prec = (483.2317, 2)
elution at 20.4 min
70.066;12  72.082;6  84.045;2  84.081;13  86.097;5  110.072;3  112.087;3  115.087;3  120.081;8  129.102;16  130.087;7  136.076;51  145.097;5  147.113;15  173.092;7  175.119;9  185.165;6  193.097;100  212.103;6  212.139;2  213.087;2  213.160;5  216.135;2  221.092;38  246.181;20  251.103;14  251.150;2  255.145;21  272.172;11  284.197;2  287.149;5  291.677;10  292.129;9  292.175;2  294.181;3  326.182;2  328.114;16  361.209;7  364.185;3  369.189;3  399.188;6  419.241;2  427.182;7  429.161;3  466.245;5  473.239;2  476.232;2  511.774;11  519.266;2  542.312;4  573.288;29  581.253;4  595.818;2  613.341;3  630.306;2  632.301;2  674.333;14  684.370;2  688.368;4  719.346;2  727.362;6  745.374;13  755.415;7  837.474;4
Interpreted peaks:
y1+ +K: 147.113
y2+ +V: 246.181
y3+ +D: 361.209
y4+ +D: 476.232
y5+ +P: 573.288
y5++: 287.149
y6+ +T: 674.333
y7+ +A: 745.374
b2+ +GY: 221.092
b3+ +A: 292.129
y1-H2O+: 129.102
y1-NH3+: 130.087
y7-H2O+: 727.362
y7-H2O++: 364.185
a2+: 193.097
internal-AT-CO: 145.097
internal-AT: 173.092
internal-PD: 213.087
internal-PDD: 328.114
internal-PDDV: 427.182
internal-TPDD: 429.161
imm. P: 70.066
imm. V: 72.082
imm. K-NH3: 84.081
imm. Y: 136.076
Top hit: GYATPDDVK
Match probability: 99%
Modifications: none
Formula: C42H64N10O16
Theoretical neutral mass: 964.4502 Da
Error: -1.4 ppm
Protein: Regulatory protein (FRAAL1298, Q0RR63)
Position in protein: 282-290
Protein's organism: Frankia alni
Neutral mass: 964.449 Da

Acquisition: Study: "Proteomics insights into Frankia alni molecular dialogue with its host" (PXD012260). The analysed material came from Frankia alni ACN14a. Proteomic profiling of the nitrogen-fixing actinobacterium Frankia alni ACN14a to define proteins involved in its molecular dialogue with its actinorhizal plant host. Sample details: strain: ACN14a. Cleaved with trypsin. Measurements were performed with Q Exactive as the instrument.